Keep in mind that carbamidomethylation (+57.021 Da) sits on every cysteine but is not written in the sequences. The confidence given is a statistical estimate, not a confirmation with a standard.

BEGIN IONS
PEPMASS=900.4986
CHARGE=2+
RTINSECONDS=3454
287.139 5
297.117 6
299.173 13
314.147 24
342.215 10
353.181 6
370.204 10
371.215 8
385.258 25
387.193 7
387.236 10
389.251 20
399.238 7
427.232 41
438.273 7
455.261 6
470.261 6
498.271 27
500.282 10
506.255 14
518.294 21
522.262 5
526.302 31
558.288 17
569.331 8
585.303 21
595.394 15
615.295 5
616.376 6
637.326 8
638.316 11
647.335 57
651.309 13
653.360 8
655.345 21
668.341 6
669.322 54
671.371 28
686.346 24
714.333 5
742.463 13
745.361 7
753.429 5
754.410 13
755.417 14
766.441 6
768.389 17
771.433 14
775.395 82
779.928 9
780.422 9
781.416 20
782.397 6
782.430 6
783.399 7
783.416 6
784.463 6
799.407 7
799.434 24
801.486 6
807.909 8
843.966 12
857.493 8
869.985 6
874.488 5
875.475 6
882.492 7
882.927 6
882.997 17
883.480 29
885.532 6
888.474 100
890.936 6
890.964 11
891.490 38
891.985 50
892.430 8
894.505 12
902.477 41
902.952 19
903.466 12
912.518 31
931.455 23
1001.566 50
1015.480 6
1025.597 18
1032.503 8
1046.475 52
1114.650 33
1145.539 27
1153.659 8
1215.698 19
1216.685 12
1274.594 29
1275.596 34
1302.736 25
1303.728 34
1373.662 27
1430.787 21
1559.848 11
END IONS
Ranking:
1. LQGAQSTLLLQEETIR (confidence 0.99)
PTMs: none | Calculated monoisotopic mass: 1798.9789 Da | Matched intensity: 50% | Backbone bonds with an ion: 13 of 15 | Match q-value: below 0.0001 | Observed mass: 1798.983 Da | Order not shown by the fragments: T14-R16
Labelled peaks:
299.173  b3
342.215  a4
353.181  b4-NH3
370.204  b4
389.251  y3
498.271  b5
500.282  y4-H2O
518.294  y4
585.303  b6
647.335  y5
668.341  b7-H2O
669.322  b7-NH3
686.346  b7
771.433  a8
775.395  y6
779.928  y14^2
781.416  b8-H2O
782.397  b8-NH3
799.434  b8
843.966  y15^2
888.474  y7
891.490  prec-H2O^2
891.985  prec-NH3^2
894.505  b9-H2O
912.518  b9
1001.566  y8
1025.597  b10
1114.650  y9
1153.659  b11
1215.698  y10
1302.736  y11
1303.728  y11 isotope
1430.787  y12
Apparently also in the isolation window: EKEIDQQADFPIPIR/2 at m/z 899.97, with y3 385.258, y5 595.394, y6 742.463, y7 857.493

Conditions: Species of origin: Adineta vaga. Sample conditions: material: whole animal soluble protein extract. Digest: trypsin. Instrument = timsTOF Pro.